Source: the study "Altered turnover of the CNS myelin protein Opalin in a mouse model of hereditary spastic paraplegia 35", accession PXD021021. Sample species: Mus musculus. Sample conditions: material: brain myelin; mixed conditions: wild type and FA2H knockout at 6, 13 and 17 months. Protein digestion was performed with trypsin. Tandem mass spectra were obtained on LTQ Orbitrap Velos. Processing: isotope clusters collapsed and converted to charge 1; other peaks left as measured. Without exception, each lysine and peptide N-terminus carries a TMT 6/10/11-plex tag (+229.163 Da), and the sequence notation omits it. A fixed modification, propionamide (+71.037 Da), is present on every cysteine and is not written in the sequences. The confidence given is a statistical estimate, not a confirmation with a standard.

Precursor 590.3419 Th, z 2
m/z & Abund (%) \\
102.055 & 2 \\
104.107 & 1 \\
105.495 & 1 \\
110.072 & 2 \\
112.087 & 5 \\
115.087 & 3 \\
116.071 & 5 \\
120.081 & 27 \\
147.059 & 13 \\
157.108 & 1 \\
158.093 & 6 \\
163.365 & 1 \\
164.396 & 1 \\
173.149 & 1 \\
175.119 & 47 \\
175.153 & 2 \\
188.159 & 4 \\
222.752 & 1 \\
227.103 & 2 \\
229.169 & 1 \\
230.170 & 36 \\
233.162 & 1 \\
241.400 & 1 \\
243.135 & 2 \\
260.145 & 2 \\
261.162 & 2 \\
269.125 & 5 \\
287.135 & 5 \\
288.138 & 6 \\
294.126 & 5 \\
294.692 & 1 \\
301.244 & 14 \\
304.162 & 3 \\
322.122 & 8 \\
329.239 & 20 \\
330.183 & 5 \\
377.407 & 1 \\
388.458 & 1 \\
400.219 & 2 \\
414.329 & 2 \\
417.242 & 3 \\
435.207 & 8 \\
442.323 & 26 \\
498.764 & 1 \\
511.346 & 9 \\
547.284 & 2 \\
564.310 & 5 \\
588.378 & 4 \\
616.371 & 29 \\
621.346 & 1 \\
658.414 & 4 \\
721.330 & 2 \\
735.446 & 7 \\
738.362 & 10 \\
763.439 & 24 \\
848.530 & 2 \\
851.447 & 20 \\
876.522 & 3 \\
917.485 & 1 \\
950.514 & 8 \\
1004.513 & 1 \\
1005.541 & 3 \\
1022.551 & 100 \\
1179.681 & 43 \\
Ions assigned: Imm-E at 102.06, Imm-R-17 at 112.09, Imm-F at 120.08, y1-18 at 157.11, y1-17 at 158.09, y1 at 175.12, intact tag at 230.17, int IE at 243.14, int IC-28 at 260.15, int FI at 261.16, y2-17 at 287.14, int IC at 288.14, int CF-28 at 294.13, a1 at 301.24, y2 at 304.16, int CF at 322.12, b1 at 329.24, y3-17 at 400.22, a2 at 414.33, y3 at 417.24, int ICF at 435.21, b2 at 442.32, y4-17 at 547.28, y4 at 564.31, a3 at 588.38, b3 at 616.37, y5-17 at 721.33, a4 at 735.45, y5 at 738.36, b4 at 763.44, a5 at 848.53, y6 at 851.45, b5 at 876.52, prec at 1179.68
Proposed sequence: VICFIER
Posterior probability: 0.99
Modifications: only the fixed ones
Calculated mass: 1178.6685 Da
Share of listed intensity explained: 67%
Protein: Protocadherin 9 (Pcdh9, F8VPK8)
Position in protein: 399-405
Protein's organism: Mus musculus